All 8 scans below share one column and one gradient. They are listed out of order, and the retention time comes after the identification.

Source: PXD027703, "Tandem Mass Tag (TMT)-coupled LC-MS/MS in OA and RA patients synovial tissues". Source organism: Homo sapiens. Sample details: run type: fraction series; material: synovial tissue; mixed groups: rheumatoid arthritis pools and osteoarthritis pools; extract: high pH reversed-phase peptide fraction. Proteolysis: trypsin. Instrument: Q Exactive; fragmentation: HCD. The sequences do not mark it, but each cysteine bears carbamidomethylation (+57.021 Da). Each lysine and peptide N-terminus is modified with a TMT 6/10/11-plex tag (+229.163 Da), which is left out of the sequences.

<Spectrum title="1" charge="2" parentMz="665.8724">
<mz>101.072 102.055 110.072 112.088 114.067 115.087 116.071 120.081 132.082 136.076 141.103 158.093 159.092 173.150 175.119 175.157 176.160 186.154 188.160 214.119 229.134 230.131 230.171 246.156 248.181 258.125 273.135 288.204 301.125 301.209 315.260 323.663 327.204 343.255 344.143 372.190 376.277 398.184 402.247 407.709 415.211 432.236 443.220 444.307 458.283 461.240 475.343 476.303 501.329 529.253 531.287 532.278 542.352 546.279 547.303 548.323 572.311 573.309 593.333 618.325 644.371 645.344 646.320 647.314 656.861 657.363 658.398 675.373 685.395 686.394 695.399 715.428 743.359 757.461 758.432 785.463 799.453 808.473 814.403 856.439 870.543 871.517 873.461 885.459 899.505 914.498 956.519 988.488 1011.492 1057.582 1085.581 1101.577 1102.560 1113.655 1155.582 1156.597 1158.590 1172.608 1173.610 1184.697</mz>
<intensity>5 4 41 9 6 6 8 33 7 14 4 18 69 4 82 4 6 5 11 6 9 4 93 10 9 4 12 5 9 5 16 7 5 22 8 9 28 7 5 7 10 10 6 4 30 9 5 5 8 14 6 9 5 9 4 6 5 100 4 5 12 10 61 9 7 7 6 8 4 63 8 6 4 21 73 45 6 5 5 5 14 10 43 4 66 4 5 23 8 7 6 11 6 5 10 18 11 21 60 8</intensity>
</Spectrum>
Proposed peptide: LDDLVNWAR
Confidence in the match: near certain, 99%
Fragment assignments:
Imm-R-NH3 112.088
y1-NH3 158.093
Imm-W 159.092
y1 175.119
internal VN 214.119
internal WA-CO 230.131
tag ion 230.171
y2 246.156
internal WA 258.125
a1 315.260
internal LVN 327.204
b1 343.255
internal DDL 344.143
y3-NH3 415.211
y3 432.236
b2 458.283
y4-NH3 529.253
y4 546.279
b3 573.309
y5 645.344
p-H2O(2+) 656.861
p-NH3(2+) 657.363
a4 658.398
b4 686.394
y6 758.432
b5 785.463
y7-NH3 856.439
a6 871.517
y7 873.461
b6 899.505
y8 988.488
b7 1085.581
RT: 46.7 min

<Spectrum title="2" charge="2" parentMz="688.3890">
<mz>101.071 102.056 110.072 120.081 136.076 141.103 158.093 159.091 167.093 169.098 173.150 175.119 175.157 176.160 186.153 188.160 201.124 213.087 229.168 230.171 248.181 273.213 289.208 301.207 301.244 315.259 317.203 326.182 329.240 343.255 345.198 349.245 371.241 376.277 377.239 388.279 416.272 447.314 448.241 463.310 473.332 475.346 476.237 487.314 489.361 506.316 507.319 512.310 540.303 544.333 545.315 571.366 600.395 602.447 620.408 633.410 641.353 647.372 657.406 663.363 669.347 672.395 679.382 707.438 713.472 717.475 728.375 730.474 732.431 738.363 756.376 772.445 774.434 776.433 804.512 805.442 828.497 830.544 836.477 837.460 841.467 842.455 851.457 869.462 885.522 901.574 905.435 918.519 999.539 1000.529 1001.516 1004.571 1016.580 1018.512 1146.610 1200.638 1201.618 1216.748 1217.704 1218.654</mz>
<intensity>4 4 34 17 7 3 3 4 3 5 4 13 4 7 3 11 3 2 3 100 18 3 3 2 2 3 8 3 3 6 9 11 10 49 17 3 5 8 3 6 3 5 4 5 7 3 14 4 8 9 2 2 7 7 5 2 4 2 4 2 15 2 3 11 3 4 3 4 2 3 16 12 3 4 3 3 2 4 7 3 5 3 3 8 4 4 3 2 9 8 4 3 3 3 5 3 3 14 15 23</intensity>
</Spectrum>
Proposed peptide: FYESIMK
Confidence in the match: near certain, 99%
Fragment assignments:
Imm-E 102.056
Imm-F 120.081
Imm-Y 136.076
tag ion 230.171
a1 349.245
y1 376.277
b1 377.239
y2 507.319
a2 512.310
b2 540.303
y3 620.408
a3 641.353
b3 669.347
p-H2O(2+) 679.382
y4 707.438
b4-H2O 738.363
b4 756.376
y5 836.477
a5 841.467
b5-H2O 851.457
b5 869.462
y6 999.539
Probably co-isolated: SVQIDLLK (2+), giving b2 416.272, y2 489.361, b3 544.333, y3 602.447, y4 717.475, b5 772.445, b6 885.522
RT: 40.3 min

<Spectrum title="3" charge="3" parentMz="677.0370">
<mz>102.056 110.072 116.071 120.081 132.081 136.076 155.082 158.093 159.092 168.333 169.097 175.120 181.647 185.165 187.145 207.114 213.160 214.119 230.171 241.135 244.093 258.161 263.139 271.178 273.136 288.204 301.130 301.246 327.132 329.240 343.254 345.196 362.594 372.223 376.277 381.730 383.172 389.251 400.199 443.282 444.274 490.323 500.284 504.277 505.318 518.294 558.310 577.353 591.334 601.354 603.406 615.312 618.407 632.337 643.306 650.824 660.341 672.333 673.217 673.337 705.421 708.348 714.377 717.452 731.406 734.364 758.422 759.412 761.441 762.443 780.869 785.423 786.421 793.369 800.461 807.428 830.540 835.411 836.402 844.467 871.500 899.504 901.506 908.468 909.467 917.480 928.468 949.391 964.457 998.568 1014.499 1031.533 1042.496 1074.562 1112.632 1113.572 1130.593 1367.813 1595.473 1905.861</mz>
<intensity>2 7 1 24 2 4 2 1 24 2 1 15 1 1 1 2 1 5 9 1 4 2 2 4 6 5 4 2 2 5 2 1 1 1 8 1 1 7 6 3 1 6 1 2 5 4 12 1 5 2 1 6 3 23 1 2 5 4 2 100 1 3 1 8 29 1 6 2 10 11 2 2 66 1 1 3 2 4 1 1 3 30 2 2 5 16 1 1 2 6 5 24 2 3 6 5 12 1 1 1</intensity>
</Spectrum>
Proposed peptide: VNDDIIVNWVNETLR
Confidence in the match: near certain, 99%
Fragment assignments:
Imm-E 102.056
y1-NH3 158.093
Imm-W 159.092
y1 175.120
internal IV-CO 185.165
internal IV 213.160
internal VN 214.119
tag ion 230.171
internal NE 244.093
y2-NH3 271.178
internal NW-CO 273.136
y2 288.204
internal NW 301.130
a1 301.246
b1 329.240
y3-NH3 372.223
y3 389.251
internal VNW 400.199
b2 443.282
y4-H2O 500.284
y4 518.294
b3 558.310
y5-NH3 615.312
y5 632.337
b4 673.337
y6-NH3 714.377
y6 731.406
a5 758.422
b5 786.421
b6 899.504
y7 917.480
b7 998.568
y8-NH3 1014.499
y8 1031.533
y9-NH3 1113.572
y9 1130.593
Probably co-isolated: LFIGGLSFETTEESLR (3+), giving b2 490.323, y4 504.277, b3 603.406, b5 717.452, y6 734.364, b6 830.540, y8 964.457
RT: 56.0 min

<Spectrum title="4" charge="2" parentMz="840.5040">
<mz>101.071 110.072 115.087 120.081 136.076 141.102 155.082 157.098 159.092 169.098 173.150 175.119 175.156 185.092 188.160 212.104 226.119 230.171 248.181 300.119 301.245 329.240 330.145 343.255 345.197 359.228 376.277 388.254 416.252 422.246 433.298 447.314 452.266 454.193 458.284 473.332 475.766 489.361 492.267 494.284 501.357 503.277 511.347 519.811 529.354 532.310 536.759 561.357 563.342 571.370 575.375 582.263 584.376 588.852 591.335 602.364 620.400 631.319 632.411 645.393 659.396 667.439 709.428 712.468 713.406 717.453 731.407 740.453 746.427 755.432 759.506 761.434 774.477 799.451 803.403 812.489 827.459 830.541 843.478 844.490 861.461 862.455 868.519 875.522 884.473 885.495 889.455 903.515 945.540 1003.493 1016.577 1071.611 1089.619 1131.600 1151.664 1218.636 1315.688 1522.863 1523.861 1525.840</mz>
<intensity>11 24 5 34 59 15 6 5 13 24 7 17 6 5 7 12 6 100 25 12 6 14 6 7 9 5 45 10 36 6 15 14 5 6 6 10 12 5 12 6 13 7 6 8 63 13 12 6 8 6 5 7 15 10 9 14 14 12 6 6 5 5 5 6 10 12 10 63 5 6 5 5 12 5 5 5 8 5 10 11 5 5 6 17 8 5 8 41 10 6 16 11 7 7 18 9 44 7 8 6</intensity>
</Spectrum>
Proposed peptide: WLPELVEHAK
Confidence in the match: near certain, 99%
Fragment assignments:
Imm-H 110.072
Imm-W 159.092
tag ion 230.171
y1 376.277
a1 388.254
b1 416.252
y2 447.314
y3 584.376
b4 755.432
y5 812.489
b5 868.519
y8 1151.664
RT: 45.8 min

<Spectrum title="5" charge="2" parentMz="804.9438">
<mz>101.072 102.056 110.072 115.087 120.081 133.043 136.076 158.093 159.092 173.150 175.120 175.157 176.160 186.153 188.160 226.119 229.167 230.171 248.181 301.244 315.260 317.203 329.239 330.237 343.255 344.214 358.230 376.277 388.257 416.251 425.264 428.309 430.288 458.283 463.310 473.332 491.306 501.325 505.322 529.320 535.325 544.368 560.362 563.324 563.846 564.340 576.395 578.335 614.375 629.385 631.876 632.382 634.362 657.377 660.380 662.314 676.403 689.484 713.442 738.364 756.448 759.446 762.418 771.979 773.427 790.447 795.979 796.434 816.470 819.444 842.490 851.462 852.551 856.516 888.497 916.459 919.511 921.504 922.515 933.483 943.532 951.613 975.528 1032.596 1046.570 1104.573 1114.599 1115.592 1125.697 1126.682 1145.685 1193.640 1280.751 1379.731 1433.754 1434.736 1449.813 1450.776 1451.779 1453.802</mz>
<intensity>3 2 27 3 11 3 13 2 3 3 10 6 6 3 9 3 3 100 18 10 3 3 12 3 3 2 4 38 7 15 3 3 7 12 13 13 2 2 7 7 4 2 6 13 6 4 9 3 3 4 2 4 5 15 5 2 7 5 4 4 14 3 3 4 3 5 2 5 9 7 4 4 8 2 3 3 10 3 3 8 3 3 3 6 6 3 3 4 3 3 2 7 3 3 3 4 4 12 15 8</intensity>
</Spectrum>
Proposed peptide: WFLNGQEEK
Confidence in the match: near certain, 99%
Fragment assignments:
Imm-Q 101.072
Imm-E 102.056
Imm-F 120.081
Imm-W 159.092
tag ion 230.171
y1 376.277
a1 388.257
b1 416.251
y2 505.322
a2 535.325
b2 563.324
y3 634.362
b3 676.403
y4 762.418
b4-NH3 773.427
b4 790.447
p-NH3(2+) 796.434
y5 819.444
y6-NH3 916.459
y6 933.483
b6 975.528
y7 1046.570
b7 1104.573
y8 1193.640
RT: 40.3 min

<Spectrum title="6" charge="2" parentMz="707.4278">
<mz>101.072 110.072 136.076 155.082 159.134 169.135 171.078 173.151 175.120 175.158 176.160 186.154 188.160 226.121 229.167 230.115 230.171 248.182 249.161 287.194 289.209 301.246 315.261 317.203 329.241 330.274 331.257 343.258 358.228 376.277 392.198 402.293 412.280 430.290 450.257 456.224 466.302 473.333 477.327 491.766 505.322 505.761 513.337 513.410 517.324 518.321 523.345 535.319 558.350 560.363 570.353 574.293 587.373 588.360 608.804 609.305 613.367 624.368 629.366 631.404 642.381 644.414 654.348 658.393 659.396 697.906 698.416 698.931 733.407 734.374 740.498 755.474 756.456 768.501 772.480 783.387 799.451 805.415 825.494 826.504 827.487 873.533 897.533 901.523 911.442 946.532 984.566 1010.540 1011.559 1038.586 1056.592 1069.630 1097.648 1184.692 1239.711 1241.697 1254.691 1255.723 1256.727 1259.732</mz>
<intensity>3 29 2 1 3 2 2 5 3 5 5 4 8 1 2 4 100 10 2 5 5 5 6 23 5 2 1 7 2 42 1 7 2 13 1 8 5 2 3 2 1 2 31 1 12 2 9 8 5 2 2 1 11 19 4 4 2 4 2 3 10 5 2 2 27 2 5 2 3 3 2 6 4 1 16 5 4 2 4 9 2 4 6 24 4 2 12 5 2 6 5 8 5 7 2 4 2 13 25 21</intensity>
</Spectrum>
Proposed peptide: SISAALEHK
Confidence in the match: near certain, 99%
Fragment assignments:
Imm-H 110.072
internal SAA 230.115
tag ion 230.171
a1 289.209
b1 317.203
y1 376.277
a2 402.293
b2-H2O 412.280
b2 430.290
y2 513.337
b3 517.324
a4 560.363
b4-H2O 570.353
b4 588.360
y3-H2O 624.368
a5 631.404
y3 642.381
b5 659.396
p-H2O(2+) 698.416
y4 755.474
b6 772.480
y5 826.504
a7 873.533
y6 897.533
b7 901.523
y7 984.566
b8 1038.586
y8 1097.648
RT: 26.3 min

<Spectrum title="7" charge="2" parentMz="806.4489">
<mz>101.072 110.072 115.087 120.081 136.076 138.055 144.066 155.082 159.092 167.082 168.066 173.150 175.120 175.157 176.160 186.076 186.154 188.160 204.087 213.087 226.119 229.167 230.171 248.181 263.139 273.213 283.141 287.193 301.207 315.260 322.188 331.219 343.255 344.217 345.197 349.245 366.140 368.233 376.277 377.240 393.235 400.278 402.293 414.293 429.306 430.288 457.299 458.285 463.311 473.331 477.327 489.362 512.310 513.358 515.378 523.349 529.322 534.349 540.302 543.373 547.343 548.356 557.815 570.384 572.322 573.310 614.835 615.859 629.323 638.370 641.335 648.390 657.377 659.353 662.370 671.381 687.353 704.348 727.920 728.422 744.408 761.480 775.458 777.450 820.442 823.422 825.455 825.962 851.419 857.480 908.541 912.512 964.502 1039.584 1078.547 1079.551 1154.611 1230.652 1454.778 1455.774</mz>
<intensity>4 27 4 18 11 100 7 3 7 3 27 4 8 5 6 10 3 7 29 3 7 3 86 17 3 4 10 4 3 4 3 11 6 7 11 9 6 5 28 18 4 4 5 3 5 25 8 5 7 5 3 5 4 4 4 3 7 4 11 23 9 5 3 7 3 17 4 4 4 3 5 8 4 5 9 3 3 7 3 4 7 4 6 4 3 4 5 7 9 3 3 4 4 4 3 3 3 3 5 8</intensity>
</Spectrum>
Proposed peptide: DLDMFINASK
Confidence in the match: near certain, 99%
Fragment assignments:
Imm-F 120.081
tag ion 230.171
b1 345.197
y1 376.277
a2 430.288
b2 458.285
y2 463.311
y3 534.349
b3 573.310
y4 648.390
b4 704.348
y5 761.480
a5 823.422
b5 851.419
y6 908.541
b6 964.502
y7 1039.584
b7 1078.547
b7 isotope 1079.551
y8 1154.611
RT: 44.4 min

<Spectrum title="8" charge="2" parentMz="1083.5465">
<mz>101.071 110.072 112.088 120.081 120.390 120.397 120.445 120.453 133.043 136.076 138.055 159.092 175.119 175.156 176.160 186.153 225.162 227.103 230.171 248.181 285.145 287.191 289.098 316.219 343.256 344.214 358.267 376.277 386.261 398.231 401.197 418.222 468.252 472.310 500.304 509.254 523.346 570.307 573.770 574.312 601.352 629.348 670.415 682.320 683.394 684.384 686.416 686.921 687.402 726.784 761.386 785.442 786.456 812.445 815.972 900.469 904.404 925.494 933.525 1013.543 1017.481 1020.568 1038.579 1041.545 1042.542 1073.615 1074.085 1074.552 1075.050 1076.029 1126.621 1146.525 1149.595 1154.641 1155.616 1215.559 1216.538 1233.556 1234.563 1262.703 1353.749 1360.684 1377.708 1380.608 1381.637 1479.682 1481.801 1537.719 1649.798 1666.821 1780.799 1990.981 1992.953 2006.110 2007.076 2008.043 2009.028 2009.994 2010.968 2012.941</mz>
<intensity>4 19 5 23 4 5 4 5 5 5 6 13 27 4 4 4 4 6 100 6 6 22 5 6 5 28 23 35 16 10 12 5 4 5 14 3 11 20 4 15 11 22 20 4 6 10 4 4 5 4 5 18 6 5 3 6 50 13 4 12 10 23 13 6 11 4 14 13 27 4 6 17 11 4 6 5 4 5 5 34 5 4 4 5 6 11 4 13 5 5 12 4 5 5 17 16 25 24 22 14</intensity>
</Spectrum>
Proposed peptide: GVNECDIESFVLGVWGR
Confidence in the match: near certain, 99%
Fragment assignments:
Imm-R-NH3 112.088
Imm-F 120.081
Imm-C(cam) 133.043
Imm-W 159.092
y1 175.119
tag ion 230.171
b1 287.191
a2 358.267
b2 386.261
y3-NH3 401.197
y3 418.222
a3 472.310
b3 500.304
y5 574.312
a4 601.352
b4 629.348
y6 687.402
y7 786.456
b6 904.404
y8 933.525
b7 1017.481
y9 1020.568
p-H2O(2+) 1074.552
p-NH3(2+) 1075.050
b8 1146.525
y10 1149.595
b9-H2O 1215.559
b9-NH3 1216.538
b9 1233.556
b9 isotope 1234.563
y11 1262.703
y12-NH3 1360.684
y12 1377.708
b10 1380.608
b11 1479.682
y13 1537.719
b13 1649.798
y14 1666.821
y15 1780.799
RT: 56.2 min